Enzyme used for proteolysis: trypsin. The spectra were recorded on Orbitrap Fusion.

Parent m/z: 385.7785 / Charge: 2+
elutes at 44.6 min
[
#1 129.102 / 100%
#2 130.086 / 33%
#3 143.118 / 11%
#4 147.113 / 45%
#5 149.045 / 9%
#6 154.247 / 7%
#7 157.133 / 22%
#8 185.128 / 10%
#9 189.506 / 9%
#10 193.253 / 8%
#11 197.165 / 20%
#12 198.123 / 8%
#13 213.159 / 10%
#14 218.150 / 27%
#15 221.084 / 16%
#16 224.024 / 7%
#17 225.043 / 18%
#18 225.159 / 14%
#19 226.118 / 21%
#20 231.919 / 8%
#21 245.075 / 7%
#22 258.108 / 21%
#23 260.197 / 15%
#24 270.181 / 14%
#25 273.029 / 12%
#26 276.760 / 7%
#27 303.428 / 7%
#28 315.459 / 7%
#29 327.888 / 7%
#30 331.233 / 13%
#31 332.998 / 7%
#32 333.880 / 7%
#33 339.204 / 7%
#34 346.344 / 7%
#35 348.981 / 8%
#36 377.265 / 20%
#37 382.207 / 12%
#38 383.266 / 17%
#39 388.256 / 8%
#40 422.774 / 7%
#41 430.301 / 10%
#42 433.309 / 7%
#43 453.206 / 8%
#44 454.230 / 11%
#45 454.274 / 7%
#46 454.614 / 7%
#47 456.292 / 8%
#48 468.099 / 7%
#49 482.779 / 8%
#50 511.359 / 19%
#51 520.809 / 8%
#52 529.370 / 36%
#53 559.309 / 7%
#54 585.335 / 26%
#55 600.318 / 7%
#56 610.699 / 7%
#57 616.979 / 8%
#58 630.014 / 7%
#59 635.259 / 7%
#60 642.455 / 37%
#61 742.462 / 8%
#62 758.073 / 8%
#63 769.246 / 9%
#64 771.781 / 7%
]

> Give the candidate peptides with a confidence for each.
KLVVAIK - very high, 99%

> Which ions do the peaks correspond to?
[(129.102, "y1-H2O"), (130.086, "y1-NH3"), (147.113, "y1"), (225.159, "b2-NH3"), (260.197, "y2"), (270.181, "VVA internal"), (331.233, "y3"), (377.265, "p-NH3^2"), (383.266, "LVVA internal"), (430.301, "y4"), (511.359, "b5"), (529.370, "y5"), (642.455, "y6")]

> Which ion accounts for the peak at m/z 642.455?
The ion at m/z 642.455 is y6, corresponding to the last 6 residues (LVVAIK), charge 1+.

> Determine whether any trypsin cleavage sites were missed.
After K1; 1 in total.

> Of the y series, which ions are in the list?
y1, y2, y3, y4, y5 and y6.

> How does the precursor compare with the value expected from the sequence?
The theoretical m/z is 385.7786, which gives an error of -0.1 ppm.